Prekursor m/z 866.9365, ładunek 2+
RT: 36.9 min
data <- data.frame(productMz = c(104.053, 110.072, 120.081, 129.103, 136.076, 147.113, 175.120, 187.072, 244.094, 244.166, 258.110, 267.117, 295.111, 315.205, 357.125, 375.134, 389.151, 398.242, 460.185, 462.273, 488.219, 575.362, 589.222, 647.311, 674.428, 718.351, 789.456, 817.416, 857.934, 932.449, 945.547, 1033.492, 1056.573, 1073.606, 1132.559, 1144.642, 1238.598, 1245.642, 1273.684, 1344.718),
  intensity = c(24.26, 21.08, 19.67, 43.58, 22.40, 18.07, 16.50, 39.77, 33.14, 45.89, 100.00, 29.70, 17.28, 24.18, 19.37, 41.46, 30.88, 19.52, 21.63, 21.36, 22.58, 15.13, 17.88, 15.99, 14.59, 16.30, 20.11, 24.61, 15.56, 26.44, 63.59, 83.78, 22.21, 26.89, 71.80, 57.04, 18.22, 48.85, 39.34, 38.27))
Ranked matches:
  DAAMAEAQGVDVLFAPK (99%)
Elemental formula: C76H121N19O25S
Mass error: +4.8 ppm
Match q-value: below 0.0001
Protein match: Pantothenate synthetase (panC, Q729A4)
Neutral mass: 1731.858 Da
Annotation: 147.113 y1, 244.166 y2, 315.205 y3, 462.273 y4, 575.362 y5, 674.428 y6, 789.456 y7, 945.547 y9, 1073.606 y10, 1144.642 y11, 1273.684 y12, 1344.718 y13, 187.072 b2, 258.110 b3, 389.151 b4, 460.185 b5, 129.103 y1-H2O, 1056.573 y10-NH3, 857.934 parent-H2O^2, 104.053 immonium M, 120.081 immonium F

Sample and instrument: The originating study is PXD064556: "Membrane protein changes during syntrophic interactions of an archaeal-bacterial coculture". Organisms in this study: Nitratidesulfovibrio vulgaris str. Hildenborough and Methanococcus maripaludis S2. Conditions of this sample: material: whole cells; medium: CCMA medium, anaerobic, 37 °C; time: stationary phase. Peptides were generated by digestion with trypsin. Which instrument and fragmentation? Orbitrap Exploris 480 and HCD.